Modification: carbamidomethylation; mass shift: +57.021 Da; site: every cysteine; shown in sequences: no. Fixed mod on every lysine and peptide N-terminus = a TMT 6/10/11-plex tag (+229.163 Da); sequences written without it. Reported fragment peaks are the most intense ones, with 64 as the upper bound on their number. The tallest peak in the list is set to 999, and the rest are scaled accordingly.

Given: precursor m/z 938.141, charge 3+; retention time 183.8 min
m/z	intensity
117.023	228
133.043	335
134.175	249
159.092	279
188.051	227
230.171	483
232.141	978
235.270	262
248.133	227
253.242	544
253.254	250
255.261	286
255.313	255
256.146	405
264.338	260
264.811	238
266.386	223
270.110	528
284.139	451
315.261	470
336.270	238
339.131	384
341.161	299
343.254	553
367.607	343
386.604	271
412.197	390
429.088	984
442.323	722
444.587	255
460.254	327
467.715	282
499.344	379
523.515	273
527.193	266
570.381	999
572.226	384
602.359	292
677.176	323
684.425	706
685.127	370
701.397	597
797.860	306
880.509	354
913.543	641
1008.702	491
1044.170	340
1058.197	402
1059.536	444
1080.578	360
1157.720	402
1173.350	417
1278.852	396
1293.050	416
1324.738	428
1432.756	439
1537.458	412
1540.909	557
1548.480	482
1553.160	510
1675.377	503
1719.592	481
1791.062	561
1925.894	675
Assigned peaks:
570.381: b4
232.141: y2
442.323: b2
684.425: b5
913.543: y8
701.397: y6
343.254: b1
270.110: internal PGD
230.171: cleaved tag
315.261: a1
1059.536: b8
1324.738: y11
412.197: internal PWQ
572.226: internal CPWQ
499.344: b3
133.043: immonium C(cam)
460.254: y4
159.092: immonium W
527.193: internal PGDCP
Hits:
- LVGANQCSPGDCPWQVLLQLDGR (0.99)
Formula: C118[13C]4H195N34[15N]O37S2; Bond coverage: 11 of 22; Protein: Coagulation factor VIIi (A0A3Q2CDE2); Species: Cyprinodon variegatus; Neutral mass: 2811.401 Da; Stretches of unproven order: Q6-S8, P9-C12, P13-Q15, V16-L17, L18-Q19, L20-D21, G22-R23

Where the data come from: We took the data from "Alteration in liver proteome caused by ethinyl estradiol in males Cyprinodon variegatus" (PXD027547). The sample was taken from Cyprinodon variegatus. Sample conditions: run type: fraction series; material: liver; sex: male; TMT mix: 5 ethinyl estradiol 100 ng/L pools and 5 solvent control (DMSO) pools; time: 7 days exposure. Protein cleavage by trypsin. Run on LTQ Orbitrap Elite.